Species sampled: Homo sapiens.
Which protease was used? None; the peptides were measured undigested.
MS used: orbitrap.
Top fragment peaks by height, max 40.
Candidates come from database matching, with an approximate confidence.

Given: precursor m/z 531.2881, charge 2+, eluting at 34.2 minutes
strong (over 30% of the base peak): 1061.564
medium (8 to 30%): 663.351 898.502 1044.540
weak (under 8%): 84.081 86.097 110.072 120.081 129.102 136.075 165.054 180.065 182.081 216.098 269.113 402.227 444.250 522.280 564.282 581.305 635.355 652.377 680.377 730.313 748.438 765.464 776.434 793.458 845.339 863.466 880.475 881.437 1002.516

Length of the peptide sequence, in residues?
Residues: 8.

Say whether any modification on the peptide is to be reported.
Negative.

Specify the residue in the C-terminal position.
Y (tyrosine).

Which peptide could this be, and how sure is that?
RMRHVISY, probability 99%

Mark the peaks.
1061.564 is p, 663.351 is b5-NH3, 564.282 is b4-NH3, 86.097 is imm(L/I), 182.081 is y1, 765.464 is a6, 776.434 is b6-NH3, 269.113 is y2, 136.075 is imm(Y), 680.377 is b5, 793.458 is b6, 110.072 is imm(H), 863.466 is b7-NH3, 522.280 is p-H2O++, 581.305 is b4, 444.250 is b3

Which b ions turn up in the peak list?
b3, b4, b5 and b6.

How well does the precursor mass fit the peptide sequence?
The calculated m/z equals 531.2873; accordingly, the error equals +1.5 ppm.

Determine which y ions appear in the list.
y1 and y2.

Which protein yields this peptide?
Cytochrome b-c1 complex subunit 8 (UQCRQ, O14949), residues 10 to 17.